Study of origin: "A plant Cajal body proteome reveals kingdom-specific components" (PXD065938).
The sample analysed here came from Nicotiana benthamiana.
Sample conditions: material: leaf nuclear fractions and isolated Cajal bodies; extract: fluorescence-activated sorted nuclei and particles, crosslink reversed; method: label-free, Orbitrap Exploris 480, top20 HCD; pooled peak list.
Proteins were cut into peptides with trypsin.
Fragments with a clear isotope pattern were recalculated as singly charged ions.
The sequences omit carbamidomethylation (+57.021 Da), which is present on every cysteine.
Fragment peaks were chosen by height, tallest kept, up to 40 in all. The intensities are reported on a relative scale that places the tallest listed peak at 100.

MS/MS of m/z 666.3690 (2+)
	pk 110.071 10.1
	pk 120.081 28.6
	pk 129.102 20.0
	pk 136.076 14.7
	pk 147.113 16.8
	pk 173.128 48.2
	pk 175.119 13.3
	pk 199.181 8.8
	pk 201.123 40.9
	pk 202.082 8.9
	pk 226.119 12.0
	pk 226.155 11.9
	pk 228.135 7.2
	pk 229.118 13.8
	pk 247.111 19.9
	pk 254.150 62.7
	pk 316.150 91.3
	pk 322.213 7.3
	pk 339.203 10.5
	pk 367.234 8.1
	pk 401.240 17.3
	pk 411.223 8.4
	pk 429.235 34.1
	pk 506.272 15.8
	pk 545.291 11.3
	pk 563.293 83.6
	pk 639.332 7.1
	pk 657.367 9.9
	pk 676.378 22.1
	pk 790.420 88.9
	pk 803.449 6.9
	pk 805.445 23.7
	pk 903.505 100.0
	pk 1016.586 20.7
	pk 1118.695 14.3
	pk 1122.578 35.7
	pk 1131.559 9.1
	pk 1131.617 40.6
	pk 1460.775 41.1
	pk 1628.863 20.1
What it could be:
#1 SLDIINIGPSFR [0.99]
Elemental formula: C60H98N16O18 | Error: -0.8 ppm | Matched intensity: 65% | Bond coverage: 8 of 11 | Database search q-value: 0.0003 | Neutral mass: 1330.723 Da | Residues whose order the peaks leave open: S1-L2, P9-F11
Annotation: imm(F) at 120.081 | a2+ at 173.128 | y1+ at 175.119 | b2+ at 201.123 | internal IN at 228.135 | internal LD at 229.118 | b3+ at 316.150 | a4+ at 401.240 | b4-H2O+ at 411.223 | b4+ at 429.235 | y4+ at 506.272 | y5+ at 563.293 | b6-NH3+ at 639.332 | parent-H2O++ at 657.367 | y6+ at 676.378 | y7+ at 790.420 | y8+ at 903.505 | y9+ at 1016.586 | y10+ at 1131.617